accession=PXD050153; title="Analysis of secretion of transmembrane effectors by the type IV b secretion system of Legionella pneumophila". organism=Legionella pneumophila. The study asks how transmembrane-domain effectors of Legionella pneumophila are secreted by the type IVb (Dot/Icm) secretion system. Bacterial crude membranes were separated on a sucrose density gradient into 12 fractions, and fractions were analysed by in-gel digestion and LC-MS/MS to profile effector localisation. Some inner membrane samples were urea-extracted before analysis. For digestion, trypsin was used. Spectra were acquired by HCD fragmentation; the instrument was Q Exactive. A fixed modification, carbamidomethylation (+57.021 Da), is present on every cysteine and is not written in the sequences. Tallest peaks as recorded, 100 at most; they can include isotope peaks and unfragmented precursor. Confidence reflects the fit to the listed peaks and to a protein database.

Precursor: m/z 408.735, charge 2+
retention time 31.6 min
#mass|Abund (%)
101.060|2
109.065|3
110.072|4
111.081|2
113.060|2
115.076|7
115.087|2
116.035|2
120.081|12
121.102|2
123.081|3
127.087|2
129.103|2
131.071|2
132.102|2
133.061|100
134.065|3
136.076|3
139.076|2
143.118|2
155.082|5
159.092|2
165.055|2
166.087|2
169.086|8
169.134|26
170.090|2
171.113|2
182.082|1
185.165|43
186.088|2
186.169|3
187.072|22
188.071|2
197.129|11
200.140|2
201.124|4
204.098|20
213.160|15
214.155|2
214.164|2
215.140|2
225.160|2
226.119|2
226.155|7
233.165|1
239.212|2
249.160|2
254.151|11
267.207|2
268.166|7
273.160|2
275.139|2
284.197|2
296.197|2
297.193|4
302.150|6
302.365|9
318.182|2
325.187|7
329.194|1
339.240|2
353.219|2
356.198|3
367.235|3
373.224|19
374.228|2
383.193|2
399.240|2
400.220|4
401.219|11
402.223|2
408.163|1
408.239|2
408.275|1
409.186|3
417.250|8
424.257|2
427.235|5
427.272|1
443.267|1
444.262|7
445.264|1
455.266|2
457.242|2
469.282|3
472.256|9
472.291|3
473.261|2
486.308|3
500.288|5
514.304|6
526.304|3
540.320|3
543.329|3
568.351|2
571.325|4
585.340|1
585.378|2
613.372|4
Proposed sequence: VIFGPVAN (0.99)
PTMs: none
Calculated mass: 815.4541 Da
Share of listed intensity explained: 64%
Bond coverage: 6 of 7
Termini: one end was not made by the enzyme
Order not fixed by the main ion series: V1-I2
Labelled peaks: 116.035 = y1-NH3, 120.081 = immonium F, 127.087 = int(GP-CO), 133.061 = y1, 134.065 = y1 iso1, 143.118 = int(VA-CO), 155.082 = int(GP), 169.134 = int(PV-CO), 171.113 = int(VA), 185.165 = a2, 186.088 = y2-H2O, 186.169 = a2 iso1, 187.072 = y2-NH3, 197.129 = int(PV), 204.098 = y2, 213.160 = b2, 214.164 = b2 iso1, 254.151 = int(GPV), 268.166 = int(PVA), 302.150 = int(FGP), 318.182 = int(IFG), 325.187 = int(GPVA), 383.193 = y4-NH3, 399.240 = b4-H2O, 400.220 = y4, 401.219 = int(FGPV), 402.223 = int(FGPV) iso1, 417.250 = b4, 457.242 = y5, 486.308 = a5, 514.304 = b5, 585.378 = a6, 613.372 = b6